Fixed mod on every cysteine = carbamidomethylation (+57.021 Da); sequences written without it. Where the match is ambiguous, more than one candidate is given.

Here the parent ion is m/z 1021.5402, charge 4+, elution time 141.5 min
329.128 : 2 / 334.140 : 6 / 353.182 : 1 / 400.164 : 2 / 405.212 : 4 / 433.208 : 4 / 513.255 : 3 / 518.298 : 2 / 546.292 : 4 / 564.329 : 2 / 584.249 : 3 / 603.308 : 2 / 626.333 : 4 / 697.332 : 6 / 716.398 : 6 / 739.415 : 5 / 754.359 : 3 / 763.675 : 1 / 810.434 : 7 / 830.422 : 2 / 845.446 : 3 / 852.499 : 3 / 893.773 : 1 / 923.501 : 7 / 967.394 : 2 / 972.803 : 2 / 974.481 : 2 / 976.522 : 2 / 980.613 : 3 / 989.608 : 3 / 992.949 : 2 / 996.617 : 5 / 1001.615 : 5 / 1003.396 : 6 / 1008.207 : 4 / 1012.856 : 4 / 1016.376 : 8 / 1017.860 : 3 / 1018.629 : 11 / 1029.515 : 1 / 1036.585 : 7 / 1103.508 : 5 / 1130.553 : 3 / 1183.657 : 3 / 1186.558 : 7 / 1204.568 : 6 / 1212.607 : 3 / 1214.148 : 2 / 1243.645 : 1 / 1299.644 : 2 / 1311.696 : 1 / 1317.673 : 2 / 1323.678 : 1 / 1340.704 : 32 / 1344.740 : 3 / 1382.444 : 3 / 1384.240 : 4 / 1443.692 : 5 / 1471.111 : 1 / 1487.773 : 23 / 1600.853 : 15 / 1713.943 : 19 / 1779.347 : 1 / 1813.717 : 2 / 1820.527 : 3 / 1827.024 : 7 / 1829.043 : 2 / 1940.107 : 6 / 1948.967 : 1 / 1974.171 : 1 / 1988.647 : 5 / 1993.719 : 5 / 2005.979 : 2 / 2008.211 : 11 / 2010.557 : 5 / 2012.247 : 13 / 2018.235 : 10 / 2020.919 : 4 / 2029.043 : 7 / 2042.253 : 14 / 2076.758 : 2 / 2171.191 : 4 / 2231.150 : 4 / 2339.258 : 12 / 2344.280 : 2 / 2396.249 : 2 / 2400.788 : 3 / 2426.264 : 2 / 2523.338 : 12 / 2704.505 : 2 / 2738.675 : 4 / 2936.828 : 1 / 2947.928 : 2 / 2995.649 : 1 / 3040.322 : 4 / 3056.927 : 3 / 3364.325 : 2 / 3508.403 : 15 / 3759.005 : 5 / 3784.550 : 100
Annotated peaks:
- 564.329: y(4)+
- 830.422: y(6)+ +HE
- 1029.515: y(8)+ +AQ
- 1130.553: y(9)+ +T
- 1243.645: y(10)+ +L
- 1340.704: y(11)+ +P
- 1487.773: y(12)+ +F
- 1600.853: y(13)+ +L
- 1713.943: y(14)+ +L
- 1827.024: y(15)+ +L
- 1940.107: y(16)+ +L
- 2171.191: y(18)+ +CA
- 2339.258: y(20)+ +PA
- 2426.264: y(21)+ +S
- 2523.338: y(22)+ +P
- 1311.696: y(23)++ +V
- 334.140: b(3)+ +FAD
- 433.208: b(4)+ +V
- 546.292: b(5)+ +L
- 603.308: b(6)+ +G
- 716.398: b(7)+ +L
- 845.446: b(8)+ +E
- 974.481: b(9)+ +E
- 1103.508: b(10)+ +E
- 1204.568: b(11)+ +T
- 1317.673: b(12)+ +L
- 1323.678: y(11)-NH3+
- 1186.558: b(11)-H2O+
- 1299.644: b(12)-H2O+
- 1443.692: b(14)-H2O+
- 405.212: a(4)+
- 518.298: a(5)+
- 329.128: int PAC
- 353.182: int PSPA
- 400.164: int PACA
- 584.249: int PSPACA
- 626.333: int PACALL
Putative IDs:
  FADVLGLEEETLGSVPSPACALLLLFPLTAQHENFRK 99%
Modifications: only the fixed ones
Calculated monoisotopic mass: 4082.1187 Da
Explained intensity: 37%
Observed mass: 4082.132 Da
Residues whose order the peaks leave open: F1-D3, G13-S14, P18-A19, C20-A21, A30-Q31, H32-E33, N34-K37

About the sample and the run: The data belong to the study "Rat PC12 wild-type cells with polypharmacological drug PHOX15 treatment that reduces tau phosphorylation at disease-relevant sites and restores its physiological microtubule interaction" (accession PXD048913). This sample is of Rattus norvegicus origin. NGF-differentiated PC12 cells were lysed in 8 M urea, reduced, alkylated and digested with trypsin/Lys-C; phosphopeptides were enriched with TiO2. Nano-LC on a PepMap C18 column, 180 min gradient, Q Exactive, label-free quantification. enzyme=trypsin. Mass spectrometer: Q Exactive.